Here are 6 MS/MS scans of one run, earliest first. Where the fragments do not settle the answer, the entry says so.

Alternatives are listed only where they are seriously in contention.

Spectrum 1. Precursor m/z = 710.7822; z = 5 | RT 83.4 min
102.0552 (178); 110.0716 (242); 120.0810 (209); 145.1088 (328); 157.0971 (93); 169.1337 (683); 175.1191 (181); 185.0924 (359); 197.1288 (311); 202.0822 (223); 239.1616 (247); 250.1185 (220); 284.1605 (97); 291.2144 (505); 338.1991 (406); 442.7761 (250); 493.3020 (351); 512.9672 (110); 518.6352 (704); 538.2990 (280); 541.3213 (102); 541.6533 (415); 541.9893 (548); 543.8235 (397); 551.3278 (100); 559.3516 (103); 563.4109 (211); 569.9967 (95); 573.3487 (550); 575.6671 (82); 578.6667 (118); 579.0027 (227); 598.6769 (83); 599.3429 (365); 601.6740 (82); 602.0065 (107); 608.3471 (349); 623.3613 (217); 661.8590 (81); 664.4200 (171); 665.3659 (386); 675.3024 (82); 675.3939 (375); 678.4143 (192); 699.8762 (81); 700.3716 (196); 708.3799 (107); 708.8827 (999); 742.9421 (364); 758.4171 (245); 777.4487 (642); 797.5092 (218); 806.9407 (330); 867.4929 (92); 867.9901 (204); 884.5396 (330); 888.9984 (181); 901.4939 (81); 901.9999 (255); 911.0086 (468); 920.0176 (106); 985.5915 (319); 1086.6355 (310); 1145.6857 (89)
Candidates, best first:
- [+144.1021]-EK[+144.1021]EPTK[+144.1021]PLES[+79.9663]PTSPVSNETTSSFK[+144.1021]K[+144.1021] via the M+1 peak [85%]
- [+144.1021]-EK[+144.1021]EPTK[+144.1021]PLESPTS[+79.9663]PVSNETTSSFK[+144.1021]K[+144.1021] via the M+1 peak [10%]
Modified residues: an iTRAQ 4-plex tag on the N-terminus, an iTRAQ 4-plex tag on K2, an iTRAQ 4-plex tag on K6, phosphorylation on S10, an iTRAQ 4-plex tag on K24 and an iTRAQ 4-plex tag on K25
Peak assignments for the first candidate:
102.0552 (178) <immonium E>; 110.0716 (242) <?>; 120.0810 (209) <immonium F>; 145.1088 (328) <cleaved tag>; 157.0971 (93) <int(SP-CO)>; 169.1337 (683) <int(PV-CO)>; 175.1191 (181) <?>; 185.0924 (359) <int(SP)>; 197.1288 (311) <int(PV)>; 202.0822 (223) <int(SN)>; 239.1616 (247) <?>; 250.1185 (220) <?>; 284.1605 (97) <int(SPV)>; 291.2144 (505) <y1>; 338.1991 (406) <b3++>; 442.7761 (250) <y5++>; 493.3020 (351) <y6++>; 512.9672 (110) <?>; 518.6352 (704) <?>; 538.2990 (280) <y12+++>; 541.3213 (102) <?>; 541.6533 (415) <?>; 541.9893 (548) <?>; 543.8235 (397) <y7++>; 551.3278 (100) <?>; 559.3516 (103) <?>; 563.4109 (211) <y2>; 569.9967 (95) <?>; 573.3487 (550) <b6++>; 575.6671 (82) <?>; 578.6667 (118) <?>; 579.0027 (227) <?>; 598.6769 (83) <?>; 599.3429 (365) <y8-H2O++>; 601.6740 (82) <?>; 602.0065 (107) <?>; 608.3471 (349) <y8++>; 623.3613 (217) <?>; 661.8590 (81) <?>; 664.4200 (171) <?>; 665.3659 (386) <y9++>; 675.3024 (82) <?>; 675.3939 (375) <b3>; 678.4143 (192) <b8++>; 699.8762 (81) <y10-H2O++>; 700.3716 (196) <y10-NH3++>; 708.3799 (107) <?>; 708.8827 (999) <y10++>; 742.9421 (364) <b9++>; 758.4171 (245) <y11++>; 777.4487 (642) <b10-H3PO4++>; 797.5092 (218) <y4>; 806.9407 (330) <y12++>; 867.4929 (92) <?>; 867.9901 (204) <?>; 884.5396 (330) <y5>; 888.9984 (181) <?>; 901.4939 (81) <?>; 901.9999 (255) <?>; 911.0086 (468) <?>; 920.0176 (106) <b13-H3PO4++>; 985.5915 (319) <y6>; 1086.6355 (310) <y7>; 1145.6857 (89) <b6>

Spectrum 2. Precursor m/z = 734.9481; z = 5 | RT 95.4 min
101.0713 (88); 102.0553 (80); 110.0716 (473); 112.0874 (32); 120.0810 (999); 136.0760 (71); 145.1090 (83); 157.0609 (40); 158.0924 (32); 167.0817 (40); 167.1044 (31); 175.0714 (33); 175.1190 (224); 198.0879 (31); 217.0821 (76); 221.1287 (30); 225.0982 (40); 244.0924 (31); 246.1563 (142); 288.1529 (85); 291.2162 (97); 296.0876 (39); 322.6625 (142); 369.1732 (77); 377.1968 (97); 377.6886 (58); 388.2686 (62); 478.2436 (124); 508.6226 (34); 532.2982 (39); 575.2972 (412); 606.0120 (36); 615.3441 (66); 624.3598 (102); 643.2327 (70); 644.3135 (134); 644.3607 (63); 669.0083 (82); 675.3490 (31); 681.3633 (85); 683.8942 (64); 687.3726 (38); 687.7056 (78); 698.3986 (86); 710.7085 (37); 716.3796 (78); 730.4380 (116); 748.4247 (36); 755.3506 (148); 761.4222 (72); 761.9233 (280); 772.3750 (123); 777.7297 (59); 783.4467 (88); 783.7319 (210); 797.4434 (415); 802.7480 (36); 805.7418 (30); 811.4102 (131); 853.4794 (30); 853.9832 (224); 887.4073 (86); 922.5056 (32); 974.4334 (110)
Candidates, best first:
- [+144.1021]-K[+144.1021]TPDK[+144.1021]MNFQAIHSESSDTFSDQS[+79.9663]PTMAR via the M+2 peak [98%]
Modified residues: an iTRAQ 4-plex tag on the N-terminus, an iTRAQ 4-plex tag on K1, an iTRAQ 4-plex tag on K5 and phosphorylation on S23
Peak assignments:
101.0713 (88) <immonium Q>; 102.0553 (80) <immonium E>; 110.0716 (473) <immonium H>; 112.0874 (32) <immonium R-NH3>; 120.0810 (999) <immonium F>; 136.0760 (71) <?>; 145.1090 (83) <cleaved tag>; 157.0609 (40) <int(SS-H2O)>; 158.0924 (32) <y1-NH3>; 167.0817 (40) <?>; 167.1044 (31) <?>; 175.0714 (33) <int(SS)>; 175.1190 (224) <y1>; 198.0879 (31) <?>; 217.0821 (76) <int(SE)>; 221.1287 (30) <?>; 225.0982 (40) <int(HS)>; 244.0924 (31) <int(DQ)>; 246.1563 (142) <y2>; 288.1529 (85) <y5++>; 291.2162 (97) <?>; 296.0876 (39) <?>; 322.6625 (142) <y6-H3PO4++>; 369.1732 (77) <?>; 377.1968 (97) <y3>; 377.6886 (58) <?>; 388.2686 (62) <?>; 478.2436 (124) <y4>; 508.6226 (34) <?>; 532.2982 (39) <?>; 575.2972 (412) <y5>; 606.0120 (36) <?>; 615.3441 (66) <b12+++>; 624.3598 (102) <b7++>; 643.2327 (70) <?>; 644.3135 (134) <y6-H3PO4>; 644.3607 (63) <b13+++>; 669.0083 (82) <?>; 675.3490 (31) <?>; 681.3633 (85) <?>; 683.8942 (64) <?>; 687.3726 (38) <b14+++>; 687.7056 (78) <b14+++ isotope>; 698.3986 (86) <?>; 710.7085 (37) <?>; 716.3796 (78) <b15+++>; 730.4380 (116) <b4>; 748.4247 (36) <?>; 755.3506 (148) <?>; 761.4222 (72) <?>; 761.9233 (280) <b9++>; 772.3750 (123) <y7-H3PO4>; 777.7297 (59) <?>; 783.4467 (88) <?>; 783.7319 (210) <b17+++>; 797.4434 (415) <b10++>; 802.7480 (36) <?>; 805.7418 (30) <?>; 811.4102 (131) <?>; 853.4794 (30) <?>; 853.9832 (224) <b11++>; 887.4073 (86) <y8-H3PO4>; 922.5056 (32) <b12++>; 974.4334 (110) <y9-H3PO4>

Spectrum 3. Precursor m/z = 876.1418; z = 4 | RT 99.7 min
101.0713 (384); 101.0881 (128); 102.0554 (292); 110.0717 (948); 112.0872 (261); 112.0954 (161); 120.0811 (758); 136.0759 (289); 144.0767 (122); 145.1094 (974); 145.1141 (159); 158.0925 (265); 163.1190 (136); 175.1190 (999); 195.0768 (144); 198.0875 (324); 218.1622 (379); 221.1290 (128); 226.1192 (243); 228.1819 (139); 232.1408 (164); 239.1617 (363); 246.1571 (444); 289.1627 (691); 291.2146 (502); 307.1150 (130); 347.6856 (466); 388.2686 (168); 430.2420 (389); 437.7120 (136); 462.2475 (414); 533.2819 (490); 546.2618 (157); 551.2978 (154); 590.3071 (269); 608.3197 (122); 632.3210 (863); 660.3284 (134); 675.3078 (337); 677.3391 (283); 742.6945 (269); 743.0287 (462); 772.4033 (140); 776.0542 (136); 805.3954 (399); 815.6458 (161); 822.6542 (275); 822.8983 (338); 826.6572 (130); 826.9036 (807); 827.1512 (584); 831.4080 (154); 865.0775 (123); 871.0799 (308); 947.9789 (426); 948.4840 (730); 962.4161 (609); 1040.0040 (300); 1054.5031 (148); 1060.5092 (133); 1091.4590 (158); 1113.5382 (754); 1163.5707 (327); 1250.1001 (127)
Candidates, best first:
- [+144.1021]-TFSAGS[+79.9663]QSSVFS[+79.9663]DK[+144.1021]MK[+144.1021]QEGTEEQEGGR via the M+2 peak [70%]
- [+144.1021]-TFS[+79.9663]AGSQSSVFS[+79.9663]DK[+144.1021]MK[+144.1021]QEGTEEQEGGR via the M+2 peak [10%]
- [+144.1021]-TFSAGS[+79.9663]QSS[+79.9663]VFSDK[+144.1021]MK[+144.1021]QEGTEEQEGGR via the M+2 peak [5%]
Peak assignments for the first candidate:
101.0713 (384) <immonium Q>; 101.0881 (128) <?>; 102.0554 (292) <immonium E>; 110.0717 (948) <?>; 112.0872 (261) <immonium R-NH3>; 112.0954 (161) <?>; 120.0811 (758) <immonium F>; 136.0759 (289) <?>; 144.0767 (122) <?>; 145.1094 (974) <cleaved tag>; 145.1141 (159) <?>; 158.0925 (265) <y1-NH3>; 163.1190 (136) <?>; 175.1190 (999) <y1>; 195.0768 (144) <?>; 198.0875 (324) <?>; 218.1622 (379) <a1>; 221.1290 (128) <?>; 226.1192 (243) <?>; 228.1819 (139) <?>; 232.1408 (164) <y2>; 239.1617 (363) <?>; 246.1571 (444) <b1>; 289.1627 (691) <y3>; 291.2146 (502) <?>; 307.1150 (130) <?>; 347.6856 (466) <?>; 388.2686 (168) <?>; 430.2420 (389) <?>; 437.7120 (136) <?>; 462.2475 (414) <b3-H2O>; 533.2819 (490) <b4-H2O>; 546.2618 (157) <y5>; 551.2978 (154) <b4>; 590.3071 (269) <b5-H2O>; 608.3197 (122) <b5>; 632.3210 (863) <y14+++>; 660.3284 (134) <?>; 675.3078 (337) <y6>; 677.3391 (283) <b6-H3PO4>; 742.6945 (269) <?>; 743.0287 (462) <?>; 772.4033 (140) <?>; 776.0542 (136) <?>; 805.3954 (399) <b7-H3PO4>; 815.6458 (161) <?>; 822.6542 (275) <?>; 822.8983 (338) <?>; 826.6572 (130) <?>; 826.9036 (807) <?>; 827.1512 (584) <?>; 831.4080 (154) <?>; 865.0775 (123) <?>; 871.0799 (308) <?>; 947.9789 (426) <y14++>; 948.4840 (730) <y14++ isotope>; 962.4161 (609) <y9>; 1040.0040 (300) <y16-H3PO4++>; 1054.5031 (148) <?>; 1060.5092 (133) <?>; 1091.4590 (158) <y10>; 1113.5382 (754) <y17-H3PO4++>; 1163.5707 (327) <?>; 1250.1001 (127) <y20-H3PO4++>

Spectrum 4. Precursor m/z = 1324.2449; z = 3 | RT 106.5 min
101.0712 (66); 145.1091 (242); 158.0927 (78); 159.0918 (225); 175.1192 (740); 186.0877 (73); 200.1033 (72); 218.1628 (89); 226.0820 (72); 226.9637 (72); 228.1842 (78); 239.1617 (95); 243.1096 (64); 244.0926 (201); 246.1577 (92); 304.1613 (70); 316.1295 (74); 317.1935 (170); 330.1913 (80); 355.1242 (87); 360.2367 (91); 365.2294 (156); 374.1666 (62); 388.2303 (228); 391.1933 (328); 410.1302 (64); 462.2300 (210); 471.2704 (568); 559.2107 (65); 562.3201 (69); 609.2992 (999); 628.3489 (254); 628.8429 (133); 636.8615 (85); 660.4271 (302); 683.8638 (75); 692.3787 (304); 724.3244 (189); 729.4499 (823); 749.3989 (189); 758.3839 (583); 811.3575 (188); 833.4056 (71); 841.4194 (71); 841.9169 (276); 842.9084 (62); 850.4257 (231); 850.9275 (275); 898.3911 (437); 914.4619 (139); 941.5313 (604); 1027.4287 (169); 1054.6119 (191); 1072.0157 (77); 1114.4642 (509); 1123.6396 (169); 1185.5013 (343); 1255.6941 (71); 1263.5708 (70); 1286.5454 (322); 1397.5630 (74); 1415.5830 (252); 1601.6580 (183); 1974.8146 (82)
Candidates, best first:
- [+144.1021]-TAAK[+144.1021]S[+79.9663]PDLSNQNSDQANEEWETASESSDFASER via the M+1 peak [65%]
- [+144.1021]-TAAK[+144.1021]S[+79.9663]PDLSNQNSDQAN[+0.9840]EEWETASESSDFASER [30%]
Peak assignments for the first candidate:
101.0712 (66) <immonium Q>; 145.1091 (242) <cleaved tag>; 158.0927 (78) <y1-NH3>; 159.0918 (225) <immonium W>; 175.1192 (740) <y1>; 186.0877 (73) <int(AN)>; 200.1033 (72) <int(QA)>; 218.1628 (89) <a1>; 226.0820 (72) <?>; 226.9637 (72) <?>; 228.1842 (78) <?>; 239.1617 (95) <?>; 243.1096 (64) <int(NQ)>; 244.0926 (201) <int(DQ)>; 246.1577 (92) <b1>; 304.1613 (70) <y2>; 316.1295 (74) <int(EW)>; 317.1935 (170) <b2>; 330.1913 (80) <?>; 355.1242 (87) <?>; 360.2367 (91) <a3>; 365.2294 (156) <b5-H3PO4++>; 374.1666 (62) <y3-NH3>; 388.2303 (228) <b3>; 391.1933 (328) <y3>; 410.1302 (64) <?>; 462.2300 (210) <y4>; 471.2704 (568) <b7-H3PO4++>; 559.2107 (65) <int(NEEW)>; 562.3201 (69) <?>; 609.2992 (999) <y5>; 628.3489 (254) <b10-H3PO4++>; 628.8429 (133) <?>; 636.8615 (85) <?>; 660.4271 (302) <b4>; 683.8638 (75) <?>; 692.3787 (304) <b11-H3PO4++>; 724.3244 (189) <y6>; 729.4499 (823) <b5-H3PO4>; 749.3989 (189) <b12-H3PO4++>; 758.3839 (583) <?>; 811.3575 (188) <y7>; 833.4056 (71) <?>; 841.4194 (71) <?>; 841.9169 (276) <?>; 842.9084 (62) <?>; 850.4257 (231) <b14-H3PO4++>; 850.9275 (275) <b14-H3PO4++ isotope>; 898.3911 (437) <y8>; 914.4619 (139) <b15-H3PO4++>; 941.5313 (604) <b7-H3PO4>; 1027.4287 (169) <y9>; 1054.6119 (191) <b8-H3PO4>; 1072.0157 (77) <?>; 1114.4642 (509) <y10>; 1123.6396 (169) <?>; 1185.5013 (343) <y11>; 1255.6941 (71) <b10-H3PO4>; 1263.5708 (70) <?>; 1286.5454 (322) <y12>; 1397.5630 (74) <?>; 1415.5830 (252) <y13>; 1601.6580 (183) <y14>; 1974.8146 (82) <?>

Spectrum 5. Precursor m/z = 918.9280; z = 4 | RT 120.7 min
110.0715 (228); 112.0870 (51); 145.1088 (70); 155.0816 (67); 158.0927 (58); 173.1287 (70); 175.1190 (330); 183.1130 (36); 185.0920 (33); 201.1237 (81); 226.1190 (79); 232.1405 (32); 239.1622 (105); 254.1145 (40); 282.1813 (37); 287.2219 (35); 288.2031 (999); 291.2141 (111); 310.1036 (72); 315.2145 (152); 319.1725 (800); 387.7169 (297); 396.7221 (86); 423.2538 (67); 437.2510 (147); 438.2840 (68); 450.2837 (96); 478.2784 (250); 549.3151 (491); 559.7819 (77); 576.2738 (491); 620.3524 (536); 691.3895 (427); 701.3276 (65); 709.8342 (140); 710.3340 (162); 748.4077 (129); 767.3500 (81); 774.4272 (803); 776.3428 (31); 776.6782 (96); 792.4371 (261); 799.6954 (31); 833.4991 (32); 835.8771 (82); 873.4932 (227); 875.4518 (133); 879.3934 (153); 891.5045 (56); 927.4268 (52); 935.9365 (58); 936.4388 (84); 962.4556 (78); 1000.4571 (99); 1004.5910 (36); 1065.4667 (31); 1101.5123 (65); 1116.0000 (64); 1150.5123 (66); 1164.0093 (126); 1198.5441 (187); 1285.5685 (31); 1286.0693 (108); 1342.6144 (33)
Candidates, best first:
- [+144.1021]-GLYAAATVISS[+79.9663]PSTEELSHDQGDRASLDAADSGR via the M+1 peak [45%]
- [+144.1021]-GLYAAATVISSPS[+79.9663]TEELSHDQGDRASLDAADSGR via the M+1 peak [25%]
- [+144.1021]-GLYAAATVIS[+79.9663]SPSTEELSHDQGDRASLDAADSGR via the M+1 peak [15%]
- [+144.1021]-GLYAAATVISSPST[+79.9663]EELSHDQGDRASLDAADSGR via the M+1 peak [10%]
Peak assignments for the first candidate:
110.0715 (228) <immonium H>; 112.0870 (51) <immonium R-NH3>; 145.1088 (70) <cleaved tag>; 155.0816 (67) <?>; 158.0927 (58) <y1-NH3>; 173.1287 (70) <int(TV-CO)>; 175.1190 (330) <y1>; 183.1130 (36) <int(TV-H2O)>; 185.0920 (33) <int(PS)>; 201.1237 (81) <int(TV)>; 226.1190 (79) <?>; 232.1405 (32) <y2>; 239.1622 (105) <?>; 254.1145 (40) <?>; 282.1813 (37) <?>; 287.2219 (35) <a2>; 288.2031 (999) <?>; 291.2141 (111) <?>; 310.1036 (72) <?>; 315.2145 (152) <b2>; 319.1725 (800) <y3>; 387.7169 (297) <?>; 396.7221 (86) <?>; 423.2538 (67) <?>; 437.2510 (147) <?>; 438.2840 (68) <?>; 450.2837 (96) <a3>; 478.2784 (250) <b3>; 549.3151 (491) <b4>; 559.7819 (77) <y11++>; 576.2738 (491) <y6>; 620.3524 (536) <b5>; 691.3895 (427) <b6>; 701.3276 (65) <y14-NH3++>; 709.8342 (140) <y14++>; 710.3340 (162) <y14++ isotope>; 748.4077 (129) <?>; 767.3500 (81) <y15++>; 774.4272 (803) <b7-H2O>; 776.3428 (31) <?>; 776.6782 (96) <?>; 792.4371 (261) <b7>; 799.6954 (31) <?>; 833.4991 (32) <?>; 835.8771 (82) <y16++>; 873.4932 (227) <b8-H2O>; 875.4518 (133) <?>; 879.3934 (153) <y17++>; 891.5045 (56) <b8>; 927.4268 (52) <y18-NH3++>; 935.9365 (58) <y18++>; 936.4388 (84) <y18++ isotope>; 962.4556 (78) <y10>; 1000.4571 (99) <y19++>; 1004.5910 (36) <b9>; 1065.4667 (31) <?>; 1101.5123 (65) <?>; 1116.0000 (64) <?>; 1150.5123 (66) <y22-NH3++>; 1164.0093 (126) <?>; 1198.5441 (187) <y23-H2O++>; 1285.5685 (31) <y25-H3PO4++>; 1286.0693 (108) <y25-H3PO4++ isotope>; 1342.6144 (33) <?>

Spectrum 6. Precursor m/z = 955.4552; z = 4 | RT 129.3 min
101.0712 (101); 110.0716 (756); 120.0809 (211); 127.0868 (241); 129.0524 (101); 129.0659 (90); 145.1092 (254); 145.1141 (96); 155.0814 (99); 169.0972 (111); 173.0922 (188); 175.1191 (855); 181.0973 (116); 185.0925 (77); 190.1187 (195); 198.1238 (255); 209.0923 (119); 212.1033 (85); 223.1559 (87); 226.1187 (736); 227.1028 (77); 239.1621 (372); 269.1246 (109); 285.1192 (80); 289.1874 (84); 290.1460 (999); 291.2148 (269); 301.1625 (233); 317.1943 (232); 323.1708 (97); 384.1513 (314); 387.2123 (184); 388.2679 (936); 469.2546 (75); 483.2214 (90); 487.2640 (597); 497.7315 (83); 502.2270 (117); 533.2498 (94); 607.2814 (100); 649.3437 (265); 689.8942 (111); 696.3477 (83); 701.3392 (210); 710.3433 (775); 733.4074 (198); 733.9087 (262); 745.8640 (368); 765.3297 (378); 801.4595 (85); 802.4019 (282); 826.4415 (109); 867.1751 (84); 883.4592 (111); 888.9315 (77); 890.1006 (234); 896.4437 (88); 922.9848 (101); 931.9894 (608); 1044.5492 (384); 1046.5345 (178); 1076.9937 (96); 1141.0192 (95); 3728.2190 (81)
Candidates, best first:
- [+144.1021]-TAST[+79.9663]PT[+79.9663]PPQTGGSLEPQPNGESPQVAVIIRPDDR via the M+2 peak [75%]
- [+144.1021]-TAS[+79.9663]TPT[+79.9663]PPQTGGSLEPQPNGESPQVAVIIRPDDR via the M+2 peak [10%]
Peak assignments for the first candidate:
101.0712 (101) <immonium Q>; 110.0716 (756) <?>; 120.0809 (211) <?>; 127.0868 (241) <?>; 129.0524 (101) <?>; 129.0659 (90) <?>; 145.1092 (254) <cleaved tag>; 145.1141 (96) <?>; 155.0814 (99) <?>; 169.0972 (111) <?>; 173.0922 (188) <?>; 175.1191 (855) <y1>; 181.0973 (116) <?>; 185.0925 (77) <?>; 190.1187 (195) <?>; 198.1238 (255) <?>; 209.0923 (119) <?>; 212.1033 (85) <?>; 223.1559 (87) <?>; 226.1187 (736) <?>; 227.1028 (77) <?>; 239.1621 (372) <?>; 269.1246 (109) <int(PNG)>; 285.1192 (80) <?>; 289.1874 (84) <?>; 290.1460 (999) <y2>; 291.2148 (269) <?>; 301.1625 (233) <?>; 317.1943 (232) <b2>; 323.1708 (97) <int(PPQ)>; 384.1513 (314) <?>; 387.2123 (184) <?>; 388.2679 (936) <?>; 469.2546 (75) <?>; 483.2214 (90) <?>; 487.2640 (597) <b4-H3PO4>; 497.7315 (83) <?>; 502.2270 (117) <y4>; 533.2498 (94) <?>; 607.2814 (100) <?>; 649.3437 (265) <?>; 689.8942 (111) <y12++>; 696.3477 (83) <?>; 701.3392 (210) <?>; 710.3433 (775) <?>; 733.4074 (198) <y13++>; 733.9087 (262) <y13++ isotope>; 745.8640 (368) <?>; 765.3297 (378) <b6-H3PO4>; 801.4595 (85) <?>; 802.4019 (282) <?>; 826.4415 (109) <y15++>; 867.1751 (84) <?>; 883.4592 (111) <y16++>; 888.9315 (77) <?>; 890.1006 (234) <?>; 896.4437 (88) <?>; 922.9848 (101) <y17-H2O++>; 931.9894 (608) <y17++>; 1044.5492 (384) <y19++>; 1046.5345 (178) <?>; 1076.9937 (96) <?>; 1141.0192 (95) <?>; 3728.2190 (81) <?>

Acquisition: Source organism: Mus musculus. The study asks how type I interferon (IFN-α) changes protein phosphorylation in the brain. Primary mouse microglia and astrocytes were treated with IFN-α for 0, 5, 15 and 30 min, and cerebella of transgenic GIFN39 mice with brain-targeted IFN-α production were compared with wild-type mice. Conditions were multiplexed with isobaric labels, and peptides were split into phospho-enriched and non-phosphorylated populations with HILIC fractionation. Sample conditions: material: primary astrocytes; extract: singly phosphorylated peptides; fraction: 2. The protease used was trypsin. The measurements were made on Q Exactive.